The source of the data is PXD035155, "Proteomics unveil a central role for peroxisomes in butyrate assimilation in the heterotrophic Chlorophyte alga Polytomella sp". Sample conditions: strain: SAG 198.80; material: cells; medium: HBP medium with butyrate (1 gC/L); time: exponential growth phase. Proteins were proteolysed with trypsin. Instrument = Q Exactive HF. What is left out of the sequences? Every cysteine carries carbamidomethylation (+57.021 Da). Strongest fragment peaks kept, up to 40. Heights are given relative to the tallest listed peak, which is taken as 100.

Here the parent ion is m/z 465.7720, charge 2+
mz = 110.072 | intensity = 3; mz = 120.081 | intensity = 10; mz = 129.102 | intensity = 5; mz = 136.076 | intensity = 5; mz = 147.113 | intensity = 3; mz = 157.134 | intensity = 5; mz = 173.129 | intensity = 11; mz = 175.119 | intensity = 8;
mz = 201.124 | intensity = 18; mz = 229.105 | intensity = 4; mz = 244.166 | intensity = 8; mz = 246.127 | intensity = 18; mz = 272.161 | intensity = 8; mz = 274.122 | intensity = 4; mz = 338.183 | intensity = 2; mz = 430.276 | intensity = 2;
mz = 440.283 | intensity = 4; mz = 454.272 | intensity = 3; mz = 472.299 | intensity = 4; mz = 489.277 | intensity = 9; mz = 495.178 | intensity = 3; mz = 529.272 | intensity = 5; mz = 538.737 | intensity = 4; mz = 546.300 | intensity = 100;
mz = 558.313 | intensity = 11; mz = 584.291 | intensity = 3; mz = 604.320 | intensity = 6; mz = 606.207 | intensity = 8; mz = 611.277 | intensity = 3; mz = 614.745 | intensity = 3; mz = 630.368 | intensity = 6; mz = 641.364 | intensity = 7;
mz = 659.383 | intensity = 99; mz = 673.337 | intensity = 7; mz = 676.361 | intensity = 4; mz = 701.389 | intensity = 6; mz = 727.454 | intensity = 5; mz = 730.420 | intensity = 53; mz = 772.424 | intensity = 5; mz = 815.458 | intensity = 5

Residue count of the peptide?
10 residues in total.

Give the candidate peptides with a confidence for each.
- SLAIGGSLGR (confidence 99%)

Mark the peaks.
175.12: y1+
489.28: y5+
546.30: y6+
659.38: y7+
730.42: y8+
201.12: b2+
272.16: b3+
529.27: y6-NH3+
173.13: a2+
244.17: a3+

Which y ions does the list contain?
y1, y5, y6, y7 and y8.